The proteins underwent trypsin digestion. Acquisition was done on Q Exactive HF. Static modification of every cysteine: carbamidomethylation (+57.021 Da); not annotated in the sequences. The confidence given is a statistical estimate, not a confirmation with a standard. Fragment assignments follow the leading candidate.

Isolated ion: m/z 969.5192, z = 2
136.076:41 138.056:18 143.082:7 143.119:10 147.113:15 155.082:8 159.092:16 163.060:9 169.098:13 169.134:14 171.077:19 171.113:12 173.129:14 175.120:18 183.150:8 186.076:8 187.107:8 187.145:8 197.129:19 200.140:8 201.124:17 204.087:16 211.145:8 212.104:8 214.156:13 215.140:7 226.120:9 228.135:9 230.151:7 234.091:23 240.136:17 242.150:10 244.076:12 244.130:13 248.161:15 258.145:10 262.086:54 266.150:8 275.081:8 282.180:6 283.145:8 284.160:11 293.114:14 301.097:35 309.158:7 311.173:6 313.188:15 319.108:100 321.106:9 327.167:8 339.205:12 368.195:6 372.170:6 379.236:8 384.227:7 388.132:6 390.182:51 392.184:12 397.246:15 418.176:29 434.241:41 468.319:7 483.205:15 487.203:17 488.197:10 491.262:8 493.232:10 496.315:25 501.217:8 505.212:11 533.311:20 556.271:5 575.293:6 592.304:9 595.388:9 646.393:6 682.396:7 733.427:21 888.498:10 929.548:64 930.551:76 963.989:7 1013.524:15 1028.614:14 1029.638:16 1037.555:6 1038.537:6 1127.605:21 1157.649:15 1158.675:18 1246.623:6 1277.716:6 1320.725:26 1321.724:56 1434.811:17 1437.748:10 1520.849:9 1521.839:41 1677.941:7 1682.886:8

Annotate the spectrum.
imm Y at 136.076 | y(1) at 147.113 | imm W at 159.092 | int. GVS-H2O at 226.120 | y(2)-H2O at 230.151 | a(2) at 234.091 | int. TGV-H2O at 240.136 | b(2)-H2O at 244.076 | int. GVS at 244.130 | y(2) at 248.161 | int. TGV at 258.145 | b(2) at 262.086 | int. PVS-H2O at 266.150 | int. PVS at 284.160 | b(3)-H2O at 301.097 | b(3) at 319.108 | a(4) at 390.182 | int. YEV at 392.184 | int. PVSL at 397.246 | b(4) at 418.176 | y(3) at 434.241 | b(5)-H2O at 487.203 | int. SIYE at 493.232 | int. PVSLV at 496.315 | b(5) at 505.212 | y(4) at 533.311 | y(5) at 646.393 | int. PVSLVW at 682.396 | y(6) at 733.427 | y(8) at 929.548 | y(9) at 1028.614 | y(10) at 1157.649 | y(11) at 1320.725 | y(13) at 1520.849

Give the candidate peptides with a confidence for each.
#1 CTGVSIYEVPVSLVWTK (confident, 99%)